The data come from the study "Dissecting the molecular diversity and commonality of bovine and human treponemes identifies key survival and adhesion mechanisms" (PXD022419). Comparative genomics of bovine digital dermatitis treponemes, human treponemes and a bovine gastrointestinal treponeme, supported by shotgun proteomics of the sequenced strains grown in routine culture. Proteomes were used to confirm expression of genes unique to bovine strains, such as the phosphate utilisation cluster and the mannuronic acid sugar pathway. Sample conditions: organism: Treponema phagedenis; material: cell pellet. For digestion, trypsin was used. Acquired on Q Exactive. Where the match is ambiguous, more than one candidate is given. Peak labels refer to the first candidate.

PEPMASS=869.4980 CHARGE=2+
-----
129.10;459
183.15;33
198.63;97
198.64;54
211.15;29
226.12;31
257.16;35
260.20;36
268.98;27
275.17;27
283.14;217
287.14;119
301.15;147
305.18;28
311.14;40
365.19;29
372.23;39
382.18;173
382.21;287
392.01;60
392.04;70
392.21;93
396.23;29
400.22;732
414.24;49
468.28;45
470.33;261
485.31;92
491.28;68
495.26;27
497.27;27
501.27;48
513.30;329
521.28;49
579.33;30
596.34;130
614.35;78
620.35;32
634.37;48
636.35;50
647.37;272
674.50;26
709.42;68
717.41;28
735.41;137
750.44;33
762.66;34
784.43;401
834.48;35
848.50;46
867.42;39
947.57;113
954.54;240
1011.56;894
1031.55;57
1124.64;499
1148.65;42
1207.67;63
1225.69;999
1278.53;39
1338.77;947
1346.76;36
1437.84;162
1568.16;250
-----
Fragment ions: y1-H2O (129.10), b3-H2O (283.14), b3 (301.15), y3 (305.18), internal GGIH (365.19), a4 (372.23), b4-H2O (382.21), y4 (392.21), b4 (400.22), a5 (485.31), y5 (491.28), y11-H2O 2+ (497.27), b5 (513.30), b6-H2O (596.34), b6 (614.35), y7 (647.37), b7-H2O (709.42), b15 2+ (717.41), y8 (784.43), y10 (954.54), y11 (1011.56), y12 (1124.64), b12 (1148.65), y13-H2O (1207.67), y13 (1225.69), y14 (1338.77), y15 (1437.84)
Best match: GDKVITIGGIHGVVSSAK
Confidence: confident, 99%
Mods: none; Molecular formula: C76H132N22O24; Share of listed intensity explained: 76%; Bond coverage: 12 of 17; Source protein: Sec translocon accessory complex subunit YajC (yajC, A0A0B7GY68); Precursor neutral mass: 1736.981 Da; Stretches of unproven order: G1-K3, G9-I10, S16-K18